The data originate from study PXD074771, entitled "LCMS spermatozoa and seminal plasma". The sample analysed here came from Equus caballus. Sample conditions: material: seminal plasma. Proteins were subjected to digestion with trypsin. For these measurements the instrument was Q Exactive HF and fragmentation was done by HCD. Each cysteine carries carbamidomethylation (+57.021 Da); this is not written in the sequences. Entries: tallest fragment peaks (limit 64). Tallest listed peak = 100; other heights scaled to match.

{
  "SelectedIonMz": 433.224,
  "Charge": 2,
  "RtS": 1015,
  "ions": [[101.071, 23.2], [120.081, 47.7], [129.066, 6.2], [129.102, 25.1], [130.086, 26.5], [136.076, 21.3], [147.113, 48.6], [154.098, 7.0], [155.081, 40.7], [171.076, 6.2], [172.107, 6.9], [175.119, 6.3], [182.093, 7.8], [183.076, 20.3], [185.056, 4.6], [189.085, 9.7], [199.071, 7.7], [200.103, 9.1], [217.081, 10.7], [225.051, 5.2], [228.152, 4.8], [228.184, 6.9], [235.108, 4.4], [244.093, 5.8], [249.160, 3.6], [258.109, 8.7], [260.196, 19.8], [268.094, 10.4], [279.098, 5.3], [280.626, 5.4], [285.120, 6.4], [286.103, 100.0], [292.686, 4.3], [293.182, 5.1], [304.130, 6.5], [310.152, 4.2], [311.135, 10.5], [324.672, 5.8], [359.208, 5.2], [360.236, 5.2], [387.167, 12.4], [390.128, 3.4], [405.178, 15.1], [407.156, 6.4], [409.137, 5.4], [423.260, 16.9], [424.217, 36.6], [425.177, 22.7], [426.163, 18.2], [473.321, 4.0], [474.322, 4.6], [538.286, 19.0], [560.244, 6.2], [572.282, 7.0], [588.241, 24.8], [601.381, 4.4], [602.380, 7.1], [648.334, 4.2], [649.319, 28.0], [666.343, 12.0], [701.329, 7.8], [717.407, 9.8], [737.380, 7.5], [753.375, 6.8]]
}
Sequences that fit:
  QAQDYLK - 99%
Mods: none
Calculated monoisotopic mass: 864.4341 Da
Bonds covered: 6 of 6
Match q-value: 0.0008
Neutral mass: 864.433 Da
Order not fixed by the main ion series: none
Fragment annotation:
101.071  a1
129.102  y1-H2O
130.086  y1-NH3
136.076  imm Y
147.113  y1
172.107  a2
182.093  b2-H2O
183.076  b2-NH3
200.103  b2
244.093  int. QD
260.196  y2
279.098  int. DY
310.152  b3-H2O
311.135  b3-NH3
324.672  y5-H2O(2+)
407.156  int. QDY
423.260  y3
424.217  p-H2O(2+)
425.177  b4-H2O
426.163  b4-NH3
538.286  y4
588.241  b5-H2O
648.334  y5-H2O
649.319  y5-NH3
666.343  y5
701.329  b6-H2O
737.380  y6